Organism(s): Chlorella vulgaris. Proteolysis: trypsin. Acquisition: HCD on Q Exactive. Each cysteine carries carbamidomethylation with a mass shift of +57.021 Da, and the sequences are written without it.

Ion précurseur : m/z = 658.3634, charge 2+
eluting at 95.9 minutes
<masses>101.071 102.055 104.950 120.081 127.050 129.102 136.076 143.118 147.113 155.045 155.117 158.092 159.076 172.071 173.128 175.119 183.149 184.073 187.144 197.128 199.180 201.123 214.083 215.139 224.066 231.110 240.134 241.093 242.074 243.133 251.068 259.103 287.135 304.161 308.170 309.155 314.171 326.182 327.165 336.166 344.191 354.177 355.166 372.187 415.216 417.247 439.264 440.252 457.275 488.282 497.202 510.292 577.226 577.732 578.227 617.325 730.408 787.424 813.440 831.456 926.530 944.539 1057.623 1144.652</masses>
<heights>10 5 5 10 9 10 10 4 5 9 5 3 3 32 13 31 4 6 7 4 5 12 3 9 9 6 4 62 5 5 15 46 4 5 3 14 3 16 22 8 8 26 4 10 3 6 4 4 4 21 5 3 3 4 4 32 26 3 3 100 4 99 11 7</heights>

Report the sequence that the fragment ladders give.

Neutral precursor mass: 1314.712 Da, from m/z 658.3634 at charge 2+.

y ladder as read from the C-terminus, with water plus a proton (19.018) as the base:
y1 175.119: +156.101 = R
y2 304.161: +129.042 = E
y3 417.247: +113.086 = L/I
y4 488.282: +71.035 = A
y5 617.325: +129.043 = E
y6 730.408: +113.083 = L/I
y7 831.456: +101.048 = T
y8 944.539: +113.083 = L/I
y9 1057.623: +113.084 = L/I
y10 1144.652: +87.029 = S
Interval from the last y ion to the full peptide (MH+): 171.07 = maybe G + N; order not shown

Start at 1.007 (a proton) and follow the b series from the N-terminus:
b2 172.071: +171.064 = maybe G + N; order not shown
b3 259.103: +87.032 = S
b4 372.187: +113.084 = L/I

Partial sequence: <171.064>SLLTLEALER. L is written for L/I.

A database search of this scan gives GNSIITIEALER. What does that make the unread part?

The gap of 171.064 is GN, calculated 171.064.
The peptide's calculated mass is 1314.714 Da.

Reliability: almost certain
Assignments: 102.06: imm. E; 155.05: b2-NH3+; 158.09: y1-NH3+; 172.07: b2+; 173.13: SI-CO internal; 175.12: y1+; 187.14: IT-CO internal; 197.13: IT-H2O internal; 201.12: SI internal; 215.14: IT internal; 231.11: a3+; 241.09: b3-H2O+; 242.07: b3-NH3+; 243.13: IE internal; 259.10: b3+; 287.14: y2-NH3+; 304.16: y2+; 314.17: IEA internal; 344.19: a4+; 354.18: b4-H2O+; 372.19: b4+; 415.22: TIEA internal; 417.25: y3+; 488.28: y4+; 617.33: y5+; 730.41: y6+; 813.44: y7-H2O+; 831.46: y7+; 926.53: y8-H2O+; 944.54: y8+; 1057.62: y9+; 1144.65: y10+